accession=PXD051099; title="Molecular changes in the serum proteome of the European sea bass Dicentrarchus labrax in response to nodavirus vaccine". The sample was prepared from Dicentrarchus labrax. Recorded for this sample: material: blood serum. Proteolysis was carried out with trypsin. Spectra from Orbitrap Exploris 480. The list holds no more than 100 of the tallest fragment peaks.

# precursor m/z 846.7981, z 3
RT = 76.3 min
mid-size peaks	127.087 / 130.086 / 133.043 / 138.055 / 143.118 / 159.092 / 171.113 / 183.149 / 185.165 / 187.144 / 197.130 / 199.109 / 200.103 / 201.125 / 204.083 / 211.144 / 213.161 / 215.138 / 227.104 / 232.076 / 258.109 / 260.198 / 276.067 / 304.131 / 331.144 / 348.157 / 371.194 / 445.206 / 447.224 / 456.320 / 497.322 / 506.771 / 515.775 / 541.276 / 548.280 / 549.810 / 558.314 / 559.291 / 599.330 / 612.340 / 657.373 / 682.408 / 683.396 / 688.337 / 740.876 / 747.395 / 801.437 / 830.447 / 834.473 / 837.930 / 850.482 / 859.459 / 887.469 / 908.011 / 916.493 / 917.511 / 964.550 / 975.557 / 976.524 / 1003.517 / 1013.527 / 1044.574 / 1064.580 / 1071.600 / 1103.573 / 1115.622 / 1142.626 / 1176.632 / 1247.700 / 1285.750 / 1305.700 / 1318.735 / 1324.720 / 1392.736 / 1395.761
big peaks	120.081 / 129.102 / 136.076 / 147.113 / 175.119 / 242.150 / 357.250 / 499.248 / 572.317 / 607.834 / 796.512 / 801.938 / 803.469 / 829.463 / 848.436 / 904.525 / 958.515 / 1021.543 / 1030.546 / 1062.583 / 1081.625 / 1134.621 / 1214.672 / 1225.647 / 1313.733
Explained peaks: 147.113 [y1]; 260.198 [y2]; 357.250 [y3]; 456.320 [y4]; 803.469 [y7]; 904.525 [y8]; 975.557 [y9]; 1062.583 [y10]; 1225.647 [y11]; 1324.720 [y12]; 1395.761 [y13]; 1021.543 [y19^2+]; 497.322 [b4]; 682.408 [b6]; 829.463 [b7]; 916.493 [b8]; 1030.546 [b9]; 515.775 [b9^2+]; 572.317 [b10^2+]; 1214.672 [b11]; 607.834 [b11^2+]; 1313.733 [b12]; 657.373 [b12^2+]; 129.102 [y1-H2O]; 130.086 [y1-NH3]; 958.515 [y9-NH3]; 1044.574 [y10-H2O]; 127.087 [b2-NH3^2+]; 1013.527 [b9-NH3]; 506.771 [b9-H2O^2+]; 599.330 [b11-NH3^2+]; 859.459 [b16-H2O^2+]; 1285.750 [a12]; 143.118 [int AV-CO]; 171.113 [int AV]; 183.149 [int PI-CO]; 197.130 [int VP]; 199.109 [int TP]; 211.144 [int PI]; 242.150 [int LQ]; 348.157 [int PSY]; 447.224 [int PSYV]; 120.081 [F immonium]; 136.076 [Y immonium]
Peptide matches:
1) RLQVGQFSNIAVYSATPSYVPIK - 0.99
Modified residues: none; Chemical formula: C117H184N30O33; Calculated monoisotopic mass: 2537.3642 Da; Error: +3.3 ppm; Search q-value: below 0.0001; Precursor neutral mass: 2537.372 Da; Residues whose order the peaks leave open: R1-V4, G5-Q6, P17-Y19